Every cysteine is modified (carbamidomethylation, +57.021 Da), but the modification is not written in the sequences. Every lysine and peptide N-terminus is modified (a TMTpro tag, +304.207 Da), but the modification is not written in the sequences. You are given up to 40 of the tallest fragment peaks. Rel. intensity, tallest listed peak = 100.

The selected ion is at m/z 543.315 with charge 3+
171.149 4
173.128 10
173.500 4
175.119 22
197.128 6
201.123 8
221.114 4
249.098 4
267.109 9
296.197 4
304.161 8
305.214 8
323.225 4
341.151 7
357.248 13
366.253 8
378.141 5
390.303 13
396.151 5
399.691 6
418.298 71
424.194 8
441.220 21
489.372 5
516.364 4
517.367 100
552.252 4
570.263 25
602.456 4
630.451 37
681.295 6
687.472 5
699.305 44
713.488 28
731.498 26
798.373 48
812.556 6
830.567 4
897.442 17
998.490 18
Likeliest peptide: IVITVVEEHER (very strong)
Mods: only the fixed ones | Molecular formula: C66[13C]7H123N17[15N]2O22 | Precursor neutral mass: 1626.923 Da
Matched peaks:
171.149 4 unassigned
173.128 10 internal TV-CO
173.500 4 unassigned
175.119 22 y1
197.128 6 unassigned
201.123 8 internal TV
221.114 4 y3²⁺
249.098 4 internal EH-H2O
267.109 9 internal EH
296.197 4 unassigned
304.161 8 y2
305.214 8 tag ion
323.225 4 unassigned
341.151 7 y5-H2O²⁺
357.248 13 unassigned
366.253 8 unassigned
378.141 5 internal EEH-H2O
390.303 13 a1
396.151 5 internal EEH
399.691 6 y6²⁺
418.298 71 b1
424.194 8 y3-NH3
441.220 21 y3
489.372 5 a2
516.364 4 unassigned
517.367 100 b2
552.252 4 y4-H2O
570.263 25 y4
602.456 4 a3
630.451 37 b3
681.295 6 y5-H2O
687.472 5 unassigned
699.305 44 y5
713.488 28 b4-H2O
731.498 26 b4
798.373 48 y6
812.556 6 b5-H2O
830.567 4 b5
897.442 17 y7
998.490 18 y8

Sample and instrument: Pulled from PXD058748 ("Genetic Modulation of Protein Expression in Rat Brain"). The sample originates from Rattus norvegicus. Protein cleavage by trypsin. Recorded with HCD fragmentation (instrument: Orbitrap Fusion).